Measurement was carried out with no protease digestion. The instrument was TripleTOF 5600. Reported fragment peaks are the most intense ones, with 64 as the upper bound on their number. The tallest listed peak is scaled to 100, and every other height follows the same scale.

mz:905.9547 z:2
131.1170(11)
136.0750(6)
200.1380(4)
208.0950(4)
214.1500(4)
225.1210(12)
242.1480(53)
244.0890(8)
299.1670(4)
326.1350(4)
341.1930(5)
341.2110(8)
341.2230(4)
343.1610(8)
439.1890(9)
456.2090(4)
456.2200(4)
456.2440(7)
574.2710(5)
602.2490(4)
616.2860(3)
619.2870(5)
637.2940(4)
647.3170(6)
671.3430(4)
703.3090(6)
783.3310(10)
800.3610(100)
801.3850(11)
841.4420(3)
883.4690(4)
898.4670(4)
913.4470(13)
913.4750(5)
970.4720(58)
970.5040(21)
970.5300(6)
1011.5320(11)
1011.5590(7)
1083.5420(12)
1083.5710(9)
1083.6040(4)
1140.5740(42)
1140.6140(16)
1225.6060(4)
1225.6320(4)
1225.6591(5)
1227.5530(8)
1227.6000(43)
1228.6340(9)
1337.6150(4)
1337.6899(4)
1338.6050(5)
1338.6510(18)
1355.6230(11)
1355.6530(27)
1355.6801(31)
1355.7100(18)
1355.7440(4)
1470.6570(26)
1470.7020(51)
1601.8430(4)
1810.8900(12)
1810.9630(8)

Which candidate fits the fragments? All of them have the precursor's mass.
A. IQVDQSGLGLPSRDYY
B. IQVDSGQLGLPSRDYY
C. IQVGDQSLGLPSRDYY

Candidate A.

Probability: 99%
Marked peaks:
- 703.3090: y5
- 800.3610: y6
- 913.4470: y7
- 970.4720: y8
- 1083.5420: y9
- 1140.5740: y10
- 1227.6000: y11
- 1355.6530: y12
- 1470.7020: y13
- 242.1480: b2
- 341.2230: b3
- 456.2440: b4
- 671.3430: b6
- 841.4420: b8
- 898.4670: b9
- 1011.5590: b10
- 783.3310: y6-NH3
- 1338.6510: y12-NH3
- 225.1210: b2-NH3
- 341.1930: int. PSR
- 343.1610: int. QVD
- 456.2200: int. PSRD
- 619.2870: int. PSRDY
- 136.0750: imm. Y